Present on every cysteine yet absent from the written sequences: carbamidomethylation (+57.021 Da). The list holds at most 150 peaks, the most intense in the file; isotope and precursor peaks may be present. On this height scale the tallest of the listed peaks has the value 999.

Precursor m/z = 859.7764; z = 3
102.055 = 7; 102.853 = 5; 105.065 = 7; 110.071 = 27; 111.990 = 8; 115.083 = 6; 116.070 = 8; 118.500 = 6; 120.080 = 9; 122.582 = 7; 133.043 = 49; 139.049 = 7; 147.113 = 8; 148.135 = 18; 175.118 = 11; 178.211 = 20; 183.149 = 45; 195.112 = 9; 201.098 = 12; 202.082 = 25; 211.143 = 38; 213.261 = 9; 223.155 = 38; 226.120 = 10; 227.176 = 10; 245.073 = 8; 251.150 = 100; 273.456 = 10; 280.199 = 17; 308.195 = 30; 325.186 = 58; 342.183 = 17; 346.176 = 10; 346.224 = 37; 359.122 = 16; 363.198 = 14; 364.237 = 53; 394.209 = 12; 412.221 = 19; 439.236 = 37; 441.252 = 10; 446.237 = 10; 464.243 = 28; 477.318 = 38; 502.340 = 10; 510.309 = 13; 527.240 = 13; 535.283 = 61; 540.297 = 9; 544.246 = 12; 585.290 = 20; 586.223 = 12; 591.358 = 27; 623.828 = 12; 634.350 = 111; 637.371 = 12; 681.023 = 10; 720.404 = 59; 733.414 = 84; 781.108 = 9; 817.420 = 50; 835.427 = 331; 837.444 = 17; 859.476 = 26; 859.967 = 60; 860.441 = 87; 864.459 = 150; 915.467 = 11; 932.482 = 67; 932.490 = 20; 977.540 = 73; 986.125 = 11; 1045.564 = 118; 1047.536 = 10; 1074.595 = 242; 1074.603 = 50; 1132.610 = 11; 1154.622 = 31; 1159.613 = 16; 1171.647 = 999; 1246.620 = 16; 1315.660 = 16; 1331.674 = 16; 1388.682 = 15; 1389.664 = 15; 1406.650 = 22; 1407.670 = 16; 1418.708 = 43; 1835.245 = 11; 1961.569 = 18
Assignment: HLLLNEDPLNSCPPLMVVATTSR
Assignment confidence: 99%
Lower-ranked matches: none
PTMs: only the fixed ones
Intensity explained: 81%
Backbone bonds with an ion: 20 of 22
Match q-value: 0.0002
Measured neutral mass: 2576.307 Da
Annotated peaks: imm. E 102.055, imm. H 110.071, imm. C(cam) 133.043, y1 175.118, int PL-CO 183.149, int PP 195.112, int NS 202.082, int PL 211.143, a2 223.155, int LL 227.176, b2 251.150, int PPL 308.195, int PLN 325.186, int PLM 342.183, y3-NH3 346.176, b3-H2O 346.224, y3 363.198, b3 364.237, int PLNS 412.221, int PPLM 439.236, int PLMV 441.252, y4-H2O 446.237, y4 464.243, b4 477.318, y5 535.283, b5 591.358, b11(2+) 623.828, y6 634.350, int PPLMVV 637.371, b6 720.404, y7 733.414, b7-H2O 817.420, b7 835.427, y8 864.459, b8 932.482, y9 977.540, b9 1045.564, y10 1074.595, y11-NH3 1154.622, b10 1159.613, y11 1171.647, y12 1331.674, y13 1418.708

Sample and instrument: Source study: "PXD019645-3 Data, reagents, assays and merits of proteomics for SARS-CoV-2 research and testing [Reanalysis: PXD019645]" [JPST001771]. Digest: trypsin. The peptides were measured on Orbitrap Fusion Lumos.